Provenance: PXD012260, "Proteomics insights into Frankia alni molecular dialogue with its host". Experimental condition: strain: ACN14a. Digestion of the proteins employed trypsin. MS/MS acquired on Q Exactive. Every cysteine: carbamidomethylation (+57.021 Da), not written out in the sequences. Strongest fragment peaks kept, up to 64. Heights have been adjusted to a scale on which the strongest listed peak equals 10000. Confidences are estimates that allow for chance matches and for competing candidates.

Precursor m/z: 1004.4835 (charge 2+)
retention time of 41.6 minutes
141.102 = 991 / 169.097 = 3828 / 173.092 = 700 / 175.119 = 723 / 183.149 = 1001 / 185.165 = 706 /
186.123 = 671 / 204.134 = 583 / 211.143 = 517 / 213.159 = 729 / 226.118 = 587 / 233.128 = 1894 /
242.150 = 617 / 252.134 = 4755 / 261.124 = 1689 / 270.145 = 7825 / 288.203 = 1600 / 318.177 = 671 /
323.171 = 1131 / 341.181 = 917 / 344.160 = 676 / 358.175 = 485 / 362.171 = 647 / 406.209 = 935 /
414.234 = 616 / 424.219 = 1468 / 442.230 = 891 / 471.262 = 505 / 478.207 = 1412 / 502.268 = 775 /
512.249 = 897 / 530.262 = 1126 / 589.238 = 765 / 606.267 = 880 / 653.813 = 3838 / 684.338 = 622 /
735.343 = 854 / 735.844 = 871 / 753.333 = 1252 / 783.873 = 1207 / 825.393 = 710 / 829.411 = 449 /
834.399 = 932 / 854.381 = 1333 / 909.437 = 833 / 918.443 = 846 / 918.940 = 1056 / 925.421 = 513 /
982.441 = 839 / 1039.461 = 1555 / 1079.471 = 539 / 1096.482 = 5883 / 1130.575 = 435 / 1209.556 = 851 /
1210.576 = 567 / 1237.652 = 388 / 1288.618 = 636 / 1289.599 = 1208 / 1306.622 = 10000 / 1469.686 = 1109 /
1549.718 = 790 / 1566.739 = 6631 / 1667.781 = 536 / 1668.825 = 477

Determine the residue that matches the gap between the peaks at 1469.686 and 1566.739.
A residue mass of 97.053, that of proline (P), matches the observed gap of 97.053.

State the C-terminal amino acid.
Residue: lysine (K).

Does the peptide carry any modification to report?
Modifications to report: none.

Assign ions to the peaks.
1306.622 y13; 270.145 b3; 1566.739 y15; 1096.482 y11; 252.134 b3-H2O; 653.813 y13^2; 169.097 internal-AP; 233.128 internal-PY-CO; 261.124 internal-PY; 1039.461 y10; 424.219 b5-H2O; 478.207 y4; 854.381 y7; 753.333 y6; 1289.599 y13-NH3; 783.873 y15^2; 323.171 b4-H2O; 530.262 internal-PATPY; 1469.686 y14; 918.940 y18^2 13C; 183.149 internal-PI-CO; 141.102 internal-AP-CO; 834.399 y16^2; 341.181 b4; 442.230 b5; 606.267 y5; 735.844 y14^2 13C; 735.343 y14^2; 1209.556 y12; 918.443 y18^2; 982.441 y9; 909.437 y18-H2O^2; 1549.718 y15-NH3; 589.238 y5-NH3; 825.393 y16-H2O^2; 173.092 b2; 344.160 internal-TPY-H2O; 186.123 y2-H2O; 318.177 y3; 362.171 internal-TPY; 1288.618 y13-H2O; 684.338 b7-H2O; 242.150 a3; 414.234 a5; 204.134 y2; 1667.781 y16; 211.143 internal-PI; 925.421 y8; 471.262 internal-PYPI; 358.175 internal-PYP

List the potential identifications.
1. TAPATPYPIGGGATFQCNGK (secure)

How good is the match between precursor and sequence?
Theory gives m/z 1004.4833; the error is then +0.2 ppm.

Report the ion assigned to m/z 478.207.
The peak at m/z 478.207 is y4: the last 4 residues (CNGK), charge 1+.

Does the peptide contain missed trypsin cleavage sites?
There are none.

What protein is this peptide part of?
Amino acid ABC transporter (FRAAL3532, Q0RJY5), residues 374 to 393.